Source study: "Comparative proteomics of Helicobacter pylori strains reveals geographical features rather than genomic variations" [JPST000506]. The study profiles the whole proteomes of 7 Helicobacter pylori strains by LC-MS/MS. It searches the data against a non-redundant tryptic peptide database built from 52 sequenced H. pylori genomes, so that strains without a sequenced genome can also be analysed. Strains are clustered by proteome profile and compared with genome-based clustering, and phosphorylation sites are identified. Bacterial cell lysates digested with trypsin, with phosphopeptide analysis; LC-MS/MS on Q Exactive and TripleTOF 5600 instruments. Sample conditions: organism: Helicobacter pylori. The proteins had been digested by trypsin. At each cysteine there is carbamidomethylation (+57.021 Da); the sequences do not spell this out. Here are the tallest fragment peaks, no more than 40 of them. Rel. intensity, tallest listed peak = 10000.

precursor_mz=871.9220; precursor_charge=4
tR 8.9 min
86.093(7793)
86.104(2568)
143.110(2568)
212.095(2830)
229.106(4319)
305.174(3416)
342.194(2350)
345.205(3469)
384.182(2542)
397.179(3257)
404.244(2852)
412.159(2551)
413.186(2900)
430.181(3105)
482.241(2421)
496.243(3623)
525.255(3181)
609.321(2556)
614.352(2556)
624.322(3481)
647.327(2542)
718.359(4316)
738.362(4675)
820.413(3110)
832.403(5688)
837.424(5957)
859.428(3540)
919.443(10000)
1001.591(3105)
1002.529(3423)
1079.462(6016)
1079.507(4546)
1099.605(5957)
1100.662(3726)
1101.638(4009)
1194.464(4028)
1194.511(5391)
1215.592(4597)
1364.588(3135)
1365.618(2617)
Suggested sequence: IDLPNANVLEVKQDIEDTIGIDCSNANEVSAK
Confidence: high, 90%
Mods: only the fixed ones
Molecular formula: C146H242N40O56S
Monoisotopic mass: 3483.7039 Da
Precursor error: -12.9 ppm
Explained intensity: 31%
Backbone bonds with an ion: 10 of 31
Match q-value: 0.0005
Observed mass: 3483.659 Da
Interpreted peaks: {"305.174": "y3", "404.244": "y4", "647.327": "y6", "718.359": "y7", "832.403": "y8", "1079.462": "y10", "1364.588": "y13", "342.194": "b3", "624.322": "b6", "738.362": "b7", "820.413": "b8-NH3", "397.179": "int PNAN", "496.243": "int PNANV"}